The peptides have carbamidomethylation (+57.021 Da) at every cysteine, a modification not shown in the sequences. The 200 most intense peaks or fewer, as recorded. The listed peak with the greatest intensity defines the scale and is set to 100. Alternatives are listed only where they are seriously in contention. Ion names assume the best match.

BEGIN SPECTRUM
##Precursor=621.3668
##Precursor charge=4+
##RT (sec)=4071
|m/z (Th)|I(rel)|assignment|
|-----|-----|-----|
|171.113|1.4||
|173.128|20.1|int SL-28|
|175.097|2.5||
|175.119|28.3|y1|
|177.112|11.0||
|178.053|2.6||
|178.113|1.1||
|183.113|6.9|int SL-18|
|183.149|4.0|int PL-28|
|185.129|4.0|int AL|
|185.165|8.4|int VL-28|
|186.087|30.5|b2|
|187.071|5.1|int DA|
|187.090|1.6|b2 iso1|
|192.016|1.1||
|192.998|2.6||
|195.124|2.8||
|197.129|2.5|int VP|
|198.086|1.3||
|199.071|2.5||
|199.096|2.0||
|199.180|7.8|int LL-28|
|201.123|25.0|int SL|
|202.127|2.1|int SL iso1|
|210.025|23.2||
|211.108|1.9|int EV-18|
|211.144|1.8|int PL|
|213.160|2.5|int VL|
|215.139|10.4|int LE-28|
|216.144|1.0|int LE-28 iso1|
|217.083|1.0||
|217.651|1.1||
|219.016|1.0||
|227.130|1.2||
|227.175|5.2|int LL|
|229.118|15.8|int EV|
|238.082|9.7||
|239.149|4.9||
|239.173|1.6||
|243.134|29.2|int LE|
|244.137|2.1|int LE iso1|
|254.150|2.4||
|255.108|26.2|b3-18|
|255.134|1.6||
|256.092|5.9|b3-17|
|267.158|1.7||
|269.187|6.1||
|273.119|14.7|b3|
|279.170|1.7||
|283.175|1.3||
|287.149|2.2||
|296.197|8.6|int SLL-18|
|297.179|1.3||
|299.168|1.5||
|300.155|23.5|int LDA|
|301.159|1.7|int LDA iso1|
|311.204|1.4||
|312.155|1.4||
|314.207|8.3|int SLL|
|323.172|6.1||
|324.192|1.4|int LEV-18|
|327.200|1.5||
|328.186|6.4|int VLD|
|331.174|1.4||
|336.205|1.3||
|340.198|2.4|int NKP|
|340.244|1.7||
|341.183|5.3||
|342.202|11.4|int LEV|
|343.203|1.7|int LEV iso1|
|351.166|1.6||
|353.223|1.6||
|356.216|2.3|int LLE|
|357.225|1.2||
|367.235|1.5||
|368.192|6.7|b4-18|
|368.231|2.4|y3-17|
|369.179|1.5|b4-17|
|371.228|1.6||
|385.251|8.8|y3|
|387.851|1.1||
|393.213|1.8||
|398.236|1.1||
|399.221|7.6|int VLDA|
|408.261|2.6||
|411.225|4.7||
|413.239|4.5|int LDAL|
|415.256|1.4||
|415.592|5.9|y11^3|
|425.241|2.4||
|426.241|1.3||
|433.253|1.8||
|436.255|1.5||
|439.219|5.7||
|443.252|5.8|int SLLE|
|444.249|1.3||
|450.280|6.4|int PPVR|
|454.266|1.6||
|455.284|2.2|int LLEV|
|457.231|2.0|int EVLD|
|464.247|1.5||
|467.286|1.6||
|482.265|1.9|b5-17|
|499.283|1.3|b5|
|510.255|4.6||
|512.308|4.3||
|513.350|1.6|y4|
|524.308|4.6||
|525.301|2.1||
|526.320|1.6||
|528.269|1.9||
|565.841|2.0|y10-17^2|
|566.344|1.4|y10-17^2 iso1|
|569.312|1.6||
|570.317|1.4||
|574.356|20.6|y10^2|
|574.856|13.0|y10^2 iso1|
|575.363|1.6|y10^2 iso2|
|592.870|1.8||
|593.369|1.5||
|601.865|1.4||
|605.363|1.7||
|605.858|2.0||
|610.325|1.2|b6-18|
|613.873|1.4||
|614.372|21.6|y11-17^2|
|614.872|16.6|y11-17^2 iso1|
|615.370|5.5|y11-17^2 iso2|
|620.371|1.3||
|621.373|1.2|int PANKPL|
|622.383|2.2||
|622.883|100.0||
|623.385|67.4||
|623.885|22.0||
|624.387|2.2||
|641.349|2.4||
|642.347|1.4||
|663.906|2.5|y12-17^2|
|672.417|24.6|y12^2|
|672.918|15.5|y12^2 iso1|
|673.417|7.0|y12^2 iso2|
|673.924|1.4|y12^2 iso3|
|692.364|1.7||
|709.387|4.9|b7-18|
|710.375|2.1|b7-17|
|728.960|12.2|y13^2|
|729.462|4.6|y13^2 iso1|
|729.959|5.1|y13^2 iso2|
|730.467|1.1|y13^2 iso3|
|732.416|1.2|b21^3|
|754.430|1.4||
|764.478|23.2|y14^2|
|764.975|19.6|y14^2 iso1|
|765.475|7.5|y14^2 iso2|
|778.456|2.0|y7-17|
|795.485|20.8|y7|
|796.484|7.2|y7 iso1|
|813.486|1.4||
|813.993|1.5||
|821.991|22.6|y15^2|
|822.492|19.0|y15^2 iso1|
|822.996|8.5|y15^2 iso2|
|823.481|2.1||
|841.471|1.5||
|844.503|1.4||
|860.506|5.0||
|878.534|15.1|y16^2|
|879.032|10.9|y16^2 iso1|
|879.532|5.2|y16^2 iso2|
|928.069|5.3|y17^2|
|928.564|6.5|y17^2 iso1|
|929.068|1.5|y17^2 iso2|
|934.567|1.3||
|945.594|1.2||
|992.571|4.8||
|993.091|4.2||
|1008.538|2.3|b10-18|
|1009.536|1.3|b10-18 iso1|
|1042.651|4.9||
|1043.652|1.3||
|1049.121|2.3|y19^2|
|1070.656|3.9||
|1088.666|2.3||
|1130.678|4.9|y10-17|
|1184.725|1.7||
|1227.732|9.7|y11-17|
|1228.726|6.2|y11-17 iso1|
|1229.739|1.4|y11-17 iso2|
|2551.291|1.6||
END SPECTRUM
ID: GQSLLEVLDALVPPVRPANKPLR
Assignment confidence: almost certain
PTMs: none
Calculated monoisotopic mass: 2481.4431 Da
Precursor mass error: -2.0 ppm
Backbone bonds with an ion: 17 of 22
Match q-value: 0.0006
Neutral mass: 2481.438 Da

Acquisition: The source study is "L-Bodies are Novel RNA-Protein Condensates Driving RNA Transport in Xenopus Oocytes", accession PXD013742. Source species: Xenopus laevis. The study isolates L-bodies, RNA-protein condensates involved in RNA localization in Xenopus oocytes, and characterizes their proteome. Cross-linked stage II oocyte lysate was separated by size-exclusion chromatography, and void-volume fraction pools were immunoprecipitated with antibodies against an hnRNP protein or Staufen, or with control IgG, for LC-MS/MS. Enzymatic digestion was performed using trypsin. Instrument | Q Exactive.